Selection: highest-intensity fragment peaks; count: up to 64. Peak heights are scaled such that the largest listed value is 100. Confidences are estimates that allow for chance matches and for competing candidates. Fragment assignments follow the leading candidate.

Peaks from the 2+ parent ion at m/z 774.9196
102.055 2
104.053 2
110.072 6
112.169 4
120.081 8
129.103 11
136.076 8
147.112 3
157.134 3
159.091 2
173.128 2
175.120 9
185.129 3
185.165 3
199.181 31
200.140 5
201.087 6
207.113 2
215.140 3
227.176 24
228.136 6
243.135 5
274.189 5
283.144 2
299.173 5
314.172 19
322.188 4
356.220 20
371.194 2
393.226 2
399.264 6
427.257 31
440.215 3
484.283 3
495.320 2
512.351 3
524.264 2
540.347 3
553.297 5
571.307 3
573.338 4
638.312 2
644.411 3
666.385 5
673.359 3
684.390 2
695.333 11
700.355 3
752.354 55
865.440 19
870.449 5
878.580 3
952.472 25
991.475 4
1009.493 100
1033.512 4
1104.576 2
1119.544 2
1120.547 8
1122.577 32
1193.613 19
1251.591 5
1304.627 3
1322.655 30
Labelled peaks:
1009.49 → y10
752.35 → y7
1122.58 → y11
199.18 → a2
427.26 → b4
1322.66 → y13
952.47 → y9
227.18 → b2
356.22 → b3
314.17 → internal IEA
865.44 → y8
1193.61 → y12
695.33 → y6
175.12 → y1
120.08 → F immonium
201.09 → internal EA
399.26 → a4
228.14 → internal IGG
243.14 → internal IE
666.39 → b7-18
991.48 → y10-18
322.19 → y2
540.35 → b5
512.35 → a5
157.13 → internal AL-28
185.13 → internal AL
215.14 → internal IE-28
524.26 → y4
104.05 → M immonium
684.39 → b7
371.19 → internal EALG
393.23 → y3
102.06 → E immonium
1104.58 → y11-18
638.31 → y5
Shortlist:
1. IIEALGSIGGNMAFR 99%
Modified residues: none
Precursor error: +7.5 ppm
Intensity explained: 81%
Protein: PBS lyase HEAT domain protein repeat-containing protein (DVU_2077, Q72AC0)
Location: 596-610
Protein's organism: Nitratidesulfovibrio vulgaris

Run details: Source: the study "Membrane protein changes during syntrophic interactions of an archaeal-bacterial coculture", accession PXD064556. The study covers Nitratidesulfovibrio vulgaris str. Hildenborough and Methanococcus maripaludis S2. Experimental condition: material: whole cells; medium: CCMA medium, anaerobic, 37 °C; time: stationary phase. Proteolysis was carried out with trypsin. Fragmentation by HCD; spectra measured on Orbitrap Exploris 480.